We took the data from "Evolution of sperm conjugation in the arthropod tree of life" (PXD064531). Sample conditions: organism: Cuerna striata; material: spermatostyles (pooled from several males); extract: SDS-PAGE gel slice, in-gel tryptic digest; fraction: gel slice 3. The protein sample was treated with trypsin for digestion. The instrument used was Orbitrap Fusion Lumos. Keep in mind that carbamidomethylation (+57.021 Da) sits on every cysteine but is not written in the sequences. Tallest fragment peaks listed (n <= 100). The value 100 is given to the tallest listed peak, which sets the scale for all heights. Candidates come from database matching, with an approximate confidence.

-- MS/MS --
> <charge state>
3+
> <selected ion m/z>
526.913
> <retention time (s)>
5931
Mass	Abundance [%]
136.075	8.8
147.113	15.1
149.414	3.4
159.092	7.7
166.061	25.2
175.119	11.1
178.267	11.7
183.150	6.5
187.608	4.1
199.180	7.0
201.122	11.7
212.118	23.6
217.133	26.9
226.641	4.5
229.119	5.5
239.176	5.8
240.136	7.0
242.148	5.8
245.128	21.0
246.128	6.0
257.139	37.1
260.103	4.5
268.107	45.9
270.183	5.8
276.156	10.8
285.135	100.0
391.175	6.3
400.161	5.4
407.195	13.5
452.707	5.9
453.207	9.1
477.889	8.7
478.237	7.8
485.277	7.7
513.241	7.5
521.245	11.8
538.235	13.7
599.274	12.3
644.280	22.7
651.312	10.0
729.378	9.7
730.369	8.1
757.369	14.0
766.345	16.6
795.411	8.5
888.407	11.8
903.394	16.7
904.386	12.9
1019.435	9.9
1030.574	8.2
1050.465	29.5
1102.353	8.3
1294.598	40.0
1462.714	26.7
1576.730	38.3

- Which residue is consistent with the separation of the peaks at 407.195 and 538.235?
  Difference 131.040, in line with methionine (M) (residue mass 131.040).

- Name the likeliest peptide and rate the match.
    FHPFFHDLMMEK: 99%

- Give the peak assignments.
  285.14 -> b2, 1294.60 -> y10, 257.14 -> a2, 1050.47 -> y8, 644.28 -> internal PFFHD, 903.39 -> y7, 766.35 -> y6, 147.11 -> y1, 757.37 -> internal PFFHDL, 538.24 -> y4, 407.20 -> y3, 599.27 -> y9 2+, 521.25 -> b8 2+, 276.16 -> y2, 651.31 -> y5, 477.89 -> y11 3+, 513.24 -> internal FHDL, 400.16 -> internal FHD